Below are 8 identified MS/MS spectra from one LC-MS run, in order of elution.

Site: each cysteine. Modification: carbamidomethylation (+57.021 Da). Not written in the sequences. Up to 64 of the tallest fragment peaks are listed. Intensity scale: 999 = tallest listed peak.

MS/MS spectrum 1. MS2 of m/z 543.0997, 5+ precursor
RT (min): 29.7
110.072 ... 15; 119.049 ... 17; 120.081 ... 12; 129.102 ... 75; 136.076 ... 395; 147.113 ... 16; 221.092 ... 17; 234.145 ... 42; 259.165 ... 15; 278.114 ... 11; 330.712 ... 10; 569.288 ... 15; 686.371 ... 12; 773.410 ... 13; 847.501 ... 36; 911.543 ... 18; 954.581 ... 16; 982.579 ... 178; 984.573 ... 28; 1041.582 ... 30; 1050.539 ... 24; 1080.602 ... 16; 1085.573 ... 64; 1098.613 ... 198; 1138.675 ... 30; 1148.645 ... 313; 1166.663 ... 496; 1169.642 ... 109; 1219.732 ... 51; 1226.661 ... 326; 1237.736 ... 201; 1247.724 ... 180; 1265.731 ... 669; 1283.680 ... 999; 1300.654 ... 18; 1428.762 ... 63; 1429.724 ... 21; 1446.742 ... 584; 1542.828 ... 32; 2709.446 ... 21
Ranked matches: {"KGTVQRLGAAPSVYGGAGGHGTRISVSK": "90%"}
Molecular formula: C116H195N39O36
Theoretical neutral mass: 2710.4627 Da
Bonds covered: 11 of 27
Precursor neutral mass: 2710.462 Da
Annotated peaks:
y1 147.113
y2 234.145
y8 847.501
y10 1041.582
y12 1169.642
y13 1226.661
y14 1283.680
y15 1446.742
y16^2 773.410
b9 911.543
b10 982.579
b12 1166.663
b13 1265.731
b16 1542.828
y1-H2O 129.102
y15-NH3 1429.724
b12-H2O 1148.645
b13-H2O 1247.724
a10 954.581
a12 1138.675
a13 1237.736
internal YG 221.092
internal YGG 278.114
imm(H) 110.072
imm(Y) 136.076

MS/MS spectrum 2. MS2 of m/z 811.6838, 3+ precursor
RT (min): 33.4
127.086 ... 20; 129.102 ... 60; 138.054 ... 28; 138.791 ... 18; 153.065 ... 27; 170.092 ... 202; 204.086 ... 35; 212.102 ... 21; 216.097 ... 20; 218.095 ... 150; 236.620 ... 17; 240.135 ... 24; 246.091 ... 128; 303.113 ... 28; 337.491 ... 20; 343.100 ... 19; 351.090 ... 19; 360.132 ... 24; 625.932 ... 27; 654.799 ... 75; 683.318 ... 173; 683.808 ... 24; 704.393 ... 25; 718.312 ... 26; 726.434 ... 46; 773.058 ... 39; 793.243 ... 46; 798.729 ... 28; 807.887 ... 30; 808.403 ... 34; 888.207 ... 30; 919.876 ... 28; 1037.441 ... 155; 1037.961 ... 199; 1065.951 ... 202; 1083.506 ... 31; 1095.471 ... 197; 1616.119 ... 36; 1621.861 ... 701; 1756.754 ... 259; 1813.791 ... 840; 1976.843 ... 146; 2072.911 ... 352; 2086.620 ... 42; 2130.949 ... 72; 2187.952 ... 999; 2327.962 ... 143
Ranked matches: {"NMGGPYGGGNYGPGGSGGSGGYGGRSR": "90%"}
Molecular formula: C99H145N35O36S
Theoretical neutral mass: 2432.0312 Da
Bonds covered: 8 of 26
Precursor neutral mass: 2432.030 Da
Annotated peaks:
y15^2 654.799
y16^2 683.318
y20 1756.754
y21 1813.791
y22 1976.843
y23^2 1037.441
y24 2130.949
y24^2 1065.951
y25 2187.952
b2 246.091
b3 303.113
b4 360.132
a2 218.095
internal GGP 212.102

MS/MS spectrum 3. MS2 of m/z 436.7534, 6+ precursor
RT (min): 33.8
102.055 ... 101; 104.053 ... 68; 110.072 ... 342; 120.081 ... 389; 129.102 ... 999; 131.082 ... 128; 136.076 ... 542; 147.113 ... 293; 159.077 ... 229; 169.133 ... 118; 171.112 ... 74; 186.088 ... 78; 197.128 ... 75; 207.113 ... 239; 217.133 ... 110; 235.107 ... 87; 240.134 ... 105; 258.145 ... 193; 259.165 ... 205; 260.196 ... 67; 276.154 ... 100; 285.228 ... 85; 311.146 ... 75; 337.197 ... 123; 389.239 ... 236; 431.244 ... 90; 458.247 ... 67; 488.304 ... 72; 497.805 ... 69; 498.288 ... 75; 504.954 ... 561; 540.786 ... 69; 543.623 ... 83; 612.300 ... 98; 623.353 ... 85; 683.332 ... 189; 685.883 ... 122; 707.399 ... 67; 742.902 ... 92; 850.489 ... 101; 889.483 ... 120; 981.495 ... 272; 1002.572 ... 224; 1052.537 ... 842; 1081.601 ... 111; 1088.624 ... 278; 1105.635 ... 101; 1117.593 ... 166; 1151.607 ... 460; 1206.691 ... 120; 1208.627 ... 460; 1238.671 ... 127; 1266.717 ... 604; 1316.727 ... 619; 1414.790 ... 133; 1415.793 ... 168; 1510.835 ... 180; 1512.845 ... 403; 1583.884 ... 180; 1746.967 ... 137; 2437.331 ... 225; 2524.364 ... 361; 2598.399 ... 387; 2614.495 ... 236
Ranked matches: {"KAHLGTALKANPFGGASHAKGIVLEK": "90%"}
Molecular formula: C118H195N35O32
Theoretical neutral mass: 2614.4707 Da
Bonds covered: 9 of 25
Precursor neutral mass: 2614.477 Da
Annotated peaks:
y1 147.113
y2 276.154
y3 389.239
y4 488.304
y9^2 497.805
y13 1266.717
y14^2 707.399
y15 1510.835
b3 337.197
b11 1105.635
y1-H2O 129.102
y2-H2O 258.145
b4-NH3^2 217.133
b11-NH3 1088.624
internal GGA 186.088
imm(E) 102.055
imm(H) 110.072
imm(F) 120.081
Apparently also in the isolation window: YAPVAKDLASRDVVSR (4+, m/z 437.49): b2 235.107, y8 889.483, y9 1002.572, y10 1117.593, y12 1316.727, y13 1415.793, y14 1512.845, y15 1583.884

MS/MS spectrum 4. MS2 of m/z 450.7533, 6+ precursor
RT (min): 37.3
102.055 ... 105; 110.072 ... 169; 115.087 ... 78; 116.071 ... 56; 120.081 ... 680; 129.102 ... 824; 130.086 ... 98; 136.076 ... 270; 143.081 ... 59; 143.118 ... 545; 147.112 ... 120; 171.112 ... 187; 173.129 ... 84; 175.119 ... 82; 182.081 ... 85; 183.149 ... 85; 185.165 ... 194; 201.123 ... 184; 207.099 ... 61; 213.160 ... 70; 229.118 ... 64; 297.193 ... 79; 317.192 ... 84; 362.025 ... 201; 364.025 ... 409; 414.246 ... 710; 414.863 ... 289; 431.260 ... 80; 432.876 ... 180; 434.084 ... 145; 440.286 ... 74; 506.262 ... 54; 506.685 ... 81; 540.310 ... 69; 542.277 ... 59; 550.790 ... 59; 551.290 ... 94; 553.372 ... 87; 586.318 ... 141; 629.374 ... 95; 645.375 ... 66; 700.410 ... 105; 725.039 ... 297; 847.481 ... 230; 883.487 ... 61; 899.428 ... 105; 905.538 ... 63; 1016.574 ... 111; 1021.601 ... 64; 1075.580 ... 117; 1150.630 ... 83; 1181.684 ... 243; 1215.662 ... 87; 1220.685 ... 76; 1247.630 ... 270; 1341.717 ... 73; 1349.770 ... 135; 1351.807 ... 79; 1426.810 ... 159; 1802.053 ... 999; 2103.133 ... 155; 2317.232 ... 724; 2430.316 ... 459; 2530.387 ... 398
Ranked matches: {"AVVIVDDRGRSTGKGIVEFASKPAAR": "90%"}
Molecular formula: C117H199N37O36
Theoretical neutral mass: 2698.4878 Da
Bonds covered: 11 of 25
Precursor neutral mass: 2698.476 Da
Annotated peaks:
y1 175.119
y3 317.192
y4 414.246
y6 629.374
y7 700.410
y8 847.481
y10 1075.580
y20 2103.133
y22 2317.232
y23 2430.316
y23^2 1215.662
b2 171.112
b11-H2O 1150.630
a2 143.118
internal KPA 297.193
imm(E) 102.055
imm(F) 120.081

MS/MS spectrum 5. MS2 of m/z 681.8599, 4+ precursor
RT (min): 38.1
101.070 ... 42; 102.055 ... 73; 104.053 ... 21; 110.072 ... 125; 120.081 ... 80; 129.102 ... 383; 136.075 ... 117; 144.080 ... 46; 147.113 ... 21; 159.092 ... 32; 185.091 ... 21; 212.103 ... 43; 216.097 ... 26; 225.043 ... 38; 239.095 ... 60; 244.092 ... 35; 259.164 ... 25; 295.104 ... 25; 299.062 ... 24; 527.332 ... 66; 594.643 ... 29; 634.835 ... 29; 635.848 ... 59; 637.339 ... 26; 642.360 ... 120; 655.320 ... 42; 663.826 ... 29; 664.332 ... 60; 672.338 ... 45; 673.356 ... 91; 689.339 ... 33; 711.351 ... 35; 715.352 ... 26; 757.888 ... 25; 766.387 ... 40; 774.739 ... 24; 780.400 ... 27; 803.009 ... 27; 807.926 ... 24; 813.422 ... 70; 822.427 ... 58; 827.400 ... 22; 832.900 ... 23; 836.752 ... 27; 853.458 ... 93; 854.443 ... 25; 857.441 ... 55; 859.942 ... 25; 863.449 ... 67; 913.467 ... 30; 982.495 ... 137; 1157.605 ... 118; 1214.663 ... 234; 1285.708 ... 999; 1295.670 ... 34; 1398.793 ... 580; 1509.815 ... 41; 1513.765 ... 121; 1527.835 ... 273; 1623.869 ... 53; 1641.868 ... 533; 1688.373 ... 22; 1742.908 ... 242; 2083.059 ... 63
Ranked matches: {"KVWLDPNETNEIANANSRQQIRK": "90%"}
Molecular formula: C116H190N38O38
Theoretical neutral mass: 2723.4103 Da
Bonds covered: 10 of 22
Precursor neutral mass: 2723.410 Da
Annotated peaks:
y1 147.113
y10 1214.663
y11 1285.708
y12 1398.793
y13 1527.835
y14 1641.868
y15 1742.908
y18 2083.059
b4 527.332
b5 642.360
b7 853.458
b8 982.495
b11^2 663.826
y1-H2O 129.102
y11-NH3^2 634.835
y13-H2O 1509.815
y14-H2O 1623.869
y15-NH3^2 863.449
b12-H2O^2 711.351
internal PN 212.103
internal TN 216.097
internal NE 244.092
imm(Q) 101.070
imm(E) 102.055
imm(W) 159.092

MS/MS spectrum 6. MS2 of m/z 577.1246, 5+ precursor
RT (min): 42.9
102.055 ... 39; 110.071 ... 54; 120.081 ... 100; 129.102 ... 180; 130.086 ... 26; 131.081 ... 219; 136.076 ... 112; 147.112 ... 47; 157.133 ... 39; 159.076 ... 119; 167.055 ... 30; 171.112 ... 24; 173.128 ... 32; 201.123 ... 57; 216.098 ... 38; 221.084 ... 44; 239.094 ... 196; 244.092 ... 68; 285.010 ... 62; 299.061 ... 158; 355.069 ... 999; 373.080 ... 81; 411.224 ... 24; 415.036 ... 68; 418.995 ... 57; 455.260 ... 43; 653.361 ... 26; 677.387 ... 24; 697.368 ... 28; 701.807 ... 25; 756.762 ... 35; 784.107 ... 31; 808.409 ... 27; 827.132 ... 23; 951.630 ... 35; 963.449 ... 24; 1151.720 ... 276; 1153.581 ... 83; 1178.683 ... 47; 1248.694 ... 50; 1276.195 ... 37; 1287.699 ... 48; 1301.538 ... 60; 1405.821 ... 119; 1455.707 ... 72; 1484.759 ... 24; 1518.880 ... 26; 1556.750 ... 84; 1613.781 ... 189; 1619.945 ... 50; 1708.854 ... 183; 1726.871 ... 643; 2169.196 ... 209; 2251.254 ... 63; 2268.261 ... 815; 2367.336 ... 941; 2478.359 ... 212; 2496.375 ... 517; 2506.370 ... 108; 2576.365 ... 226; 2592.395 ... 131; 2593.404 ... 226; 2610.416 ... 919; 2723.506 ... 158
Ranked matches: {"SAINEVVTREYTINIHKRIHGVGFK": "90%"}
Molecular formula: C129H209N39O36
Theoretical neutral mass: 2880.5722 Da
Bonds covered: 10 of 24
Precursor neutral mass: 2880.587 Da
Annotated peaks:
y1 147.112
y10 1178.683
y12 1405.821
y14 1619.945
y18 2169.196
y19 2268.261
y19^3 756.762
y20 2367.336
y21 2496.375
y21^2 1248.694
y22 2610.416
y23 2723.506
b2 159.076
y1-H2O 129.102
y1-NH3 130.086
y19-NH3 2251.254
y21-H2O 2478.359
y22-H2O 2592.395
y22-NH3 2593.404
a2 131.081
internal VT-CO 173.128
internal VT 201.123
internal NE-CO 216.098
internal NE 244.092
imm(E) 102.055
imm(H) 110.071
imm(F) 120.081
imm(Y) 136.076

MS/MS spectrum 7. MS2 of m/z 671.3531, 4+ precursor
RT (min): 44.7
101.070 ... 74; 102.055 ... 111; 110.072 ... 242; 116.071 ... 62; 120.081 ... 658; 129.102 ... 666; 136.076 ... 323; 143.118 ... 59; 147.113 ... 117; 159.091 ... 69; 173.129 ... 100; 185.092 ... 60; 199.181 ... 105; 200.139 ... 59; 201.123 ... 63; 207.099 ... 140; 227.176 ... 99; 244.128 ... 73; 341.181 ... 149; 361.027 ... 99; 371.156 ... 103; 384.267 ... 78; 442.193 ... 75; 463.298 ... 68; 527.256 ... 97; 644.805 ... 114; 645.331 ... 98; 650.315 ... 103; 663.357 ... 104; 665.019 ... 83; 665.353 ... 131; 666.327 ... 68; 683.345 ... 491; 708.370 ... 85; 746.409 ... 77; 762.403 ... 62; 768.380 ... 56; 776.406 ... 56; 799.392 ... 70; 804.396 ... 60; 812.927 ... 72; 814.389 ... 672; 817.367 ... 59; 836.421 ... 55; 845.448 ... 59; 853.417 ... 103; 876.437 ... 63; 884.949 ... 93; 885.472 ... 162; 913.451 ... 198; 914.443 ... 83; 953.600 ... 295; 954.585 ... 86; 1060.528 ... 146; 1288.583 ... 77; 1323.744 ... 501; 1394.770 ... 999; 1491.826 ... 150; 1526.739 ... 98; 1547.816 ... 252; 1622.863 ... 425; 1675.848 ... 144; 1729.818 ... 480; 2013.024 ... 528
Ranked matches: {"GGAKRVIISAPSADAPMFVMGVNHEK": "90%"}
Molecular formula: C117H192N34O34S2
Theoretical neutral mass: 2681.3782 Da
Bonds covered: 10 of 25
Precursor neutral mass: 2681.383 Da
Annotated peaks:
y1 147.113
y4 527.256
y6 683.345
y7 814.389
y8 913.451
y9 1060.528
y11^2 644.805
y16 1729.818
b10 953.600
b14 1323.744
b15 1394.770
b16 1491.826
b16^2 746.409
b17 1622.863
b18^2 885.472
y1-H2O 129.102
y6-NH3 666.327
internal IS-CO 173.129
internal PS 185.092
internal II-CO 199.181
internal AK 200.139
internal IS 201.123
internal II 227.176
internal PSAD 371.156
internal PSADA 442.193
imm(E) 102.055
imm(H) 110.072
imm(F) 120.081

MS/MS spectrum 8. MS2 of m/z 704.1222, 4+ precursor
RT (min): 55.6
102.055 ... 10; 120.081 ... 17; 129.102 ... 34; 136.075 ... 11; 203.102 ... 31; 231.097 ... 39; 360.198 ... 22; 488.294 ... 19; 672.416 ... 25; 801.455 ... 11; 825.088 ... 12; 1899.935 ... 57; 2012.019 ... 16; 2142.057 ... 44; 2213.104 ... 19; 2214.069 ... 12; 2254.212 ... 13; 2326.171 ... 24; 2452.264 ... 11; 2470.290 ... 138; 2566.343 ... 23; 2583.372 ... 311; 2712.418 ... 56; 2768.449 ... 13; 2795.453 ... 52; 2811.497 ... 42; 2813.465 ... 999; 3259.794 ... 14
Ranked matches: {"TEISEMNRNINRLQAEIEALKGQR": "90%"}
Molecular formula: C116H201N39O40S
Theoretical neutral mass: 2812.4614 Da
Bonds covered: 10 of 23
Precursor neutral mass: 2812.460 Da
Annotated peaks:
y3 360.198
y4 488.294
y6 672.416
y7 801.455
y19 2254.212
y21 2470.290
y22 2583.372
y23 2712.418
b2 231.097
b16 1899.935
b18 2142.057
b19 2213.104
b20 2326.171
y21-H2O 2452.264
y22-NH3 2566.343
a2 203.102
precursor 2813.465
imm(E) 102.055

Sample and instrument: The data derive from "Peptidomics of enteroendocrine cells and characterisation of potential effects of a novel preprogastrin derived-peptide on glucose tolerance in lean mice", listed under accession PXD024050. Sampled organism(s): Mus musculus. The peptides result from digestion with trypsin. Data acquired on Q Exactive.